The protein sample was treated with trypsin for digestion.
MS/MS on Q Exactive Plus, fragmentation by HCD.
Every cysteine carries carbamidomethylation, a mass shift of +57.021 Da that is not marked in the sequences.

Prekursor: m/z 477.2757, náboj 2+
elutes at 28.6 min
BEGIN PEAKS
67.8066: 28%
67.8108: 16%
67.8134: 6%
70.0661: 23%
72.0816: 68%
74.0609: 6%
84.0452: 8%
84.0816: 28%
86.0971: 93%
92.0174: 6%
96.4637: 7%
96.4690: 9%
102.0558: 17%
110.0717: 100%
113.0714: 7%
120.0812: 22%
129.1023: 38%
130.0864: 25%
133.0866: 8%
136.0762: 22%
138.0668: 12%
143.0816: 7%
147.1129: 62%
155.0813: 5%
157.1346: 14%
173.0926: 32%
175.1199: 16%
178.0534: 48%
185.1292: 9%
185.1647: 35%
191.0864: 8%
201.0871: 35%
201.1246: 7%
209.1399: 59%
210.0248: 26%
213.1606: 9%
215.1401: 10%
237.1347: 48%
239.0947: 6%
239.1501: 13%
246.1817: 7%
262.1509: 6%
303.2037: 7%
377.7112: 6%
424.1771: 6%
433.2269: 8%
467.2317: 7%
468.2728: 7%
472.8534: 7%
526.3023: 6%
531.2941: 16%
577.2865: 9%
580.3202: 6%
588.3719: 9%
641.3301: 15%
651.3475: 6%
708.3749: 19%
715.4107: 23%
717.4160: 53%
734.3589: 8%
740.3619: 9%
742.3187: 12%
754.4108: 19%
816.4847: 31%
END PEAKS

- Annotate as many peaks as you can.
  147.1129 y1 +K, 246.1817 y2 +V, 303.2037 y3 +G, 588.3719 y6 +TLA, 717.4160 y7 +E, 816.4847 y8 +V, 237.1347 b2 +HV, 467.2317 b4 +ET, 651.3475 b6 +LA, 708.3749 b7 +G, 129.1023 y1-H2O, 130.0864 y1-NH3, 209.1399 a2, 468.2728 precursor-H2O++, 157.1346 int LA-CO, 185.1292 int LA, 215.1401 int TL, 72.0816 immonium V, 74.0609 immonium T, 84.0452 immonium E-H2O, 84.0816 immonium K-NH3, 86.0971 immonium L/I, 102.0558 immonium E, 110.0717 immonium H

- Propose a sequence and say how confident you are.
  HVETLAGVK - 99%

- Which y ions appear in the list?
  y1, y2, y3, y6, y7 and y8.